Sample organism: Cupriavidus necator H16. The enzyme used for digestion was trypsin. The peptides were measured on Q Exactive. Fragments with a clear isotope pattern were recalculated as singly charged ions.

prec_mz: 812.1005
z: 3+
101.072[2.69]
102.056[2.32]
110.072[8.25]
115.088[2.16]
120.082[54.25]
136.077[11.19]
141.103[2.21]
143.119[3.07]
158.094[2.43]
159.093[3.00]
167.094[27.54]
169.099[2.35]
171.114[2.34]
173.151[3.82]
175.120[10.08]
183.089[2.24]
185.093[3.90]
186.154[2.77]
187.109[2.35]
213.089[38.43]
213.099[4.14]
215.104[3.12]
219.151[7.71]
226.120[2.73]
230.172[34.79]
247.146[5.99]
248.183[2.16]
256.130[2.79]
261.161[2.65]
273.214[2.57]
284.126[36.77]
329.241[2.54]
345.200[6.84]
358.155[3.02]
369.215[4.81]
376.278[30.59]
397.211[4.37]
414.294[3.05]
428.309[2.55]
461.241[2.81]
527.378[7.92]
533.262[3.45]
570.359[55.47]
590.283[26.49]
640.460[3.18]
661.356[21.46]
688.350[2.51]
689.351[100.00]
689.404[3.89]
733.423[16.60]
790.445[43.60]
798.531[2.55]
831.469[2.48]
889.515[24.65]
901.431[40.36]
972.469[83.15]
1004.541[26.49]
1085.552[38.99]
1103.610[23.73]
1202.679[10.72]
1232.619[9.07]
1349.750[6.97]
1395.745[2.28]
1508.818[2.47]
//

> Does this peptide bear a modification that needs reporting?
Yes, report a TMT 6/10/11-plex tag on the N-terminus, carbamidomethylation on H17 and a TMT 6/10/11-plex tag on K18.

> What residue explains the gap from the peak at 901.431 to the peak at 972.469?
The spacing of 71.038 matches alanine (A), whose residue mass is 71.037.

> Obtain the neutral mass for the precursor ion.
Using (m/z − 1.00728) × 3, the mass is 2433.280 Da.

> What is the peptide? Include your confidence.
1) [TMT6plex]-DMGGVPDAIFVVDVGYH[Carbamidomethyl]K[TMT6plex], probability 90%

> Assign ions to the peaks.
- 689.351: b5
- 972.469: b8
- 570.359: y2
- 120.082: immonium F
- 790.445: y4
- 901.431: b7
- 1085.552: b9
- 213.089: int(PD)
- 284.126: int(PDA)
- 230.172: tag ion
- 376.278: y1
- 590.283: b4
- 1004.541: y6
- 889.515: y5
- 1103.610: y7
- 661.356: a5
- 733.423: y3
- 136.077: immonium Y
- 1202.679: y8
- 1232.619: b10
- 110.072: immonium H
- 219.151: int(FV-CO)
- 1349.750: y9
- 345.200: b1
- 247.146: int(FV)
- 397.211: int(PDAI)
- 185.093: int(PD-CO)
- 533.262: b3
- 215.104: int(VD)
- 358.155: int(YH[Carbamidomethyl])
- 461.241: int(FVVD)
- 261.161: int(IF)
- 187.109: int(VD-CO)